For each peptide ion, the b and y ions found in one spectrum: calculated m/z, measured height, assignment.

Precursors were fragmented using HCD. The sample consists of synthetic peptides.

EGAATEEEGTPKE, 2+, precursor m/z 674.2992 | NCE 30
148.06 3 y1
187.07 7 b2
258.11 55 b3
276.16 12 y2
329.15 17 b4
373.21 100 y3
430.19 6 b5
474.26 11 y4
510.23 7 y9²⁺
531.28 17 y5
559.24 3 b6
660.32 18 y6
688.28 3 b7
789.36 33 y7
817.32 3 b8
874.34 2 b9
918.41 37 y8
975.39 6 b10
1019.45 64 y9
1090.49 17 y10
1161.53 2 y11
1218.55 1 y12

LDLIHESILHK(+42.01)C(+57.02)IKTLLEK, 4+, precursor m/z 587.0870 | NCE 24
147.11 6 y1
229.12 15 b2
342.20 9 b3
437.92 2 y10³⁺
475.61 1 y11³⁺
542.32 1 y13³⁺
581.66 2 b14³⁺
585.33 6 y14³⁺
587.85 100 y9²⁺
592.35 1 b5
603.37 2 y5
631.02 45 y15³⁺
656.38 12 y10²⁺
668.72 24 y16³⁺
706.41 49 y17³⁺
712.92 7 y11²⁺
721.39 1 b6
733.75 7 b18³⁺
744.75 57 y18³⁺
751.40 2 b12²⁺
769.46 2 y12²⁺
808.42 5 b7
812.98 5 y13²⁺
877.50 5 y14²⁺
921.50 2 b8
946.03 2 y15²⁺
1034.59 2 b9

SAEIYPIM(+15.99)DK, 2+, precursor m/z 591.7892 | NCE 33
147.11 5 y1
159.08 60 b2
262.14 5 y2
288.12 91 b3
310.16 10 y5²⁺
391.69 7 y6²⁺
401.20 15 b4
409.18 20 y3
522.26 7 y4
564.27 3 b5
619.31 100 y5
782.38 72 y6
895.46 18 y7
1024.50 7 y8

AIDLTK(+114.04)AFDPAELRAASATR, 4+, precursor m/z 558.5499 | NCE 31
175.12 2 y1
185.13 13 b2
300.16 10 b3
381.55 16 y11³⁺
413.24 1 b4
423.25 7 y8²⁺
487.77 5 y9²⁺
514.29 2 b5
523.29 9 y10²⁺
571.82 100 y11²⁺
573.30 14 y15³⁺
606.99 21 y16³⁺
629.33 23 y12²⁺
644.68 4 y17³⁺
683.02 10 y18³⁺
702.87 29 y13²⁺
720.72 1 y19³⁺
738.38 42 y14²⁺
756.43 1 b6
827.46 2 b7
859.45 8 y15²⁺
909.98 4 y16²⁺

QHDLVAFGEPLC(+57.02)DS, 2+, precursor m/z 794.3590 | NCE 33
106.05 10 y1
221.08 17 y2
266.12 23 b2
381.11 92 y3
381.15 25 b3
494.24 34 b4
591.24 100 y5
664.34 39 b6
811.41 17 b7
868.43 9 b8
997.47 24 b9

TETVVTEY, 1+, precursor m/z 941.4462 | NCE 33
182.08 4 y1
231.10 94 b2
311.12 7 y2
332.15 100 b3
412.17 10 y3
431.21 46 b4
511.24 3 y4
530.28 10 b5
631.33 3 b6

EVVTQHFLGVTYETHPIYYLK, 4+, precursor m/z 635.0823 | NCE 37
147.11 48 y1
229.12 25 b2
260.20 30 y2
398.73 4 y6²⁺
421.21 1 b7²⁺
423.26 21 y3
467.26 10 y7²⁺
517.79 4 y8²⁺
582.31 9 y9²⁺
586.32 25 y4
661.01 8 y16³⁺
663.84 14 y10²⁺
694.35 4 b6
699.41 6 y5
714.36 18 y11²⁺
737.38 3 y18³⁺
763.90 1 y12²⁺
792.41 9 y13²⁺
796.46 100 y6
841.42 3 b7
848.95 9 y14²⁺
922.49 3 y15²⁺
933.52 17 y7
976.50 4 b17²⁺
991.01 3 y16²⁺
1011.53 3 b9
1034.57 14 y8
1163.61 13 y9
1326.67 9 y10
1427.72 8 y11
1583.81 3 y13

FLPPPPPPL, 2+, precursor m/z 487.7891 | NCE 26
132.10 100 y1
229.15 71 y2
261.16 43 b2
326.21 31 y3
358.21 18 b3
423.26 10 y4
520.31 71 y5
552.32 26 b5
617.37 19 y6
649.37 20 b6
714.42 100 y7
843.48 86 b8

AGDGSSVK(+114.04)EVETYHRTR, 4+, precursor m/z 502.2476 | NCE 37
129.07 23 b2
175.12 15 y1
244.09 7 b3
276.17 6 y2
285.17 5 y4²⁺
301.11 2 b4
366.70 4 y5²⁺
388.15 1 b5
417.22 26 y6²⁺
432.27 2 y3
478.25 4 y10³⁺
481.74 26 y7²⁺
511.27 4 y11³⁺
531.28 66 y8²⁺
569.33 5 y4
574.25 2 b7
595.80 100 y9²⁺
716.87 83 y10²⁺
732.39 8 y5
766.40 29 y11²⁺
809.92 34 y12²⁺
833.44 5 y6
853.43 10 y13²⁺
881.95 15 y14²⁺
962.48 2 y7
1190.59 2 y9

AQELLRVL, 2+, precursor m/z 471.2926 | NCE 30
132.10 2 y1
200.10 44 b2
231.17 3 y2
307.22 1 y5²⁺
329.15 12 b3
356.21 4 b6²⁺
387.27 12 y3
435.77 2 y7²⁺
442.23 2 b4
500.36 21 y4
613.44 30 y5
711.41 4 b6
742.48 100 y6
810.48 2 b7

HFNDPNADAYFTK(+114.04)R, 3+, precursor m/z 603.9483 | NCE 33
175.12 10 y1
285.13 14 b2
306.13 3 b5²⁺
333.19 4 y4²⁺
363.15 13 b6²⁺
398.67 11 b7²⁺
399.18 10 b3
414.72 2 y5²⁺
417.26 10 y2
456.19 6 b8²⁺
514.20 82 b4
518.30 47 y3
611.26 16 b5
648.82 2 y10²⁺
665.37 100 y4
725.30 40 b6
796.34 7 b7
828.44 64 y5
899.47 34 y6
911.36 25 b8
982.40 26 b9
1014.50 24 y7
1085.54 8 y8
1145.46 5 b10
1199.58 2 y9